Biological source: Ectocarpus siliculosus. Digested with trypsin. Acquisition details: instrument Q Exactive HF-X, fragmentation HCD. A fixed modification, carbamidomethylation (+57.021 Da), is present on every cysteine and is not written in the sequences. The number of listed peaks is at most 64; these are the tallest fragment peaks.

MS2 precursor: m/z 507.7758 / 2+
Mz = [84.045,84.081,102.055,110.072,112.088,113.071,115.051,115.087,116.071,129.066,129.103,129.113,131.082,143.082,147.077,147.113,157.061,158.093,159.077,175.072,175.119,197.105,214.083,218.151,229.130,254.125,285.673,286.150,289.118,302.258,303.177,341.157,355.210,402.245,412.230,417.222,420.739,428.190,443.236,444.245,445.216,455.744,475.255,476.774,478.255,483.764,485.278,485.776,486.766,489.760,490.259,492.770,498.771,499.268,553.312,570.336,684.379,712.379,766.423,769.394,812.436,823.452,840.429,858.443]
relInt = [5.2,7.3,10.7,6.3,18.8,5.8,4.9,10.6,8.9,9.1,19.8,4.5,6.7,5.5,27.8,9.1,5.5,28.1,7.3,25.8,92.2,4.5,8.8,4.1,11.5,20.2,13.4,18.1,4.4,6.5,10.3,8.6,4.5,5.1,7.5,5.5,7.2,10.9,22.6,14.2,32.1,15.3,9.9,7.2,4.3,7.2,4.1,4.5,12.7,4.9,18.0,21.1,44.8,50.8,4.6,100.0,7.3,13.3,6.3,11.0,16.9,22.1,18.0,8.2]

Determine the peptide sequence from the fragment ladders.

Precursor m/z = 507.7758, charge = 2+, neutral mass = 1013.537 Da.

Start at 19.018 (water plus a proton) and follow the y series from the C-terminus:
y1 175.119: +156.101 = R
y ion 303.177: +128.058 = a gap that fits Q, or A + G (order open)
y ion 402.245: +99.068 = V
y ion 570.336: +168.091 = a gap that fits A + P (order open)
Spacing between the final y ion and MH+: 444.21 = a gap, left open

Starting from a proton (1.007), the b series reads from the N-terminus:
b2 175.072: +174.065 = a gap consistent with S + S
b ion 289.118: +114.046 = a gap consistent with N, or G + G
b ion 445.216: +156.098 = R
b ion 712.379: +267.163 = a gap, left open
b ion 769.394: +57.015 = G
b ion 840.429: +71.035 = A
Interval from the last b ion to the full peptide (MH+ less H2O): 156.10 = R

These steps get as far as [174.065 Da][114.046 Da]R[168.091 Da]VGAR, leaving the gaps open.

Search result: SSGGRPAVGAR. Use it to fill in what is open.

The gap of 174.065 is SS, calculated 174.064.
The gap of 114.046 is GG, calculated 114.043.
The gap of 168.091 is PA, calculated 168.090.
Whole peptide: calculated 1013.537 Da, measured 1013.537.

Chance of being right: 0.99
Peak annotations: 175.119 [y1], 303.177 [y3], 402.245 [y4], 570.336 [y6], 285.673 [y6 2+], 420.739 [y9 2+], 175.072 [b2], 289.118 [b4], 445.216 [b5], 712.379 [b8], 769.394 [b9], 840.429 [b10], 158.093 [y1-NH3], 229.130 [y2-NH3], 286.150 [y3-NH3], 553.312 [y6-NH3], 355.210 [y7-NH3 2+], 766.423 [y8-NH3], 823.452 [y9-NH3], 412.230 [y9-NH3 2+], 455.744 [y10-NH3 2+], 157.061 [b2-H2O], 214.083 [b3-H2O], 428.190 [b5-NH3], 147.077 [a2], 417.222 [a5], 684.379 [a8], 812.436 [a10], 498.771 [prec-H2O 2+], 499.268 [prec-NH3 2+], 115.051 [int. GG], 129.066 [int. GA], 112.088 [immonium R-NH3], 129.113 [immonium R]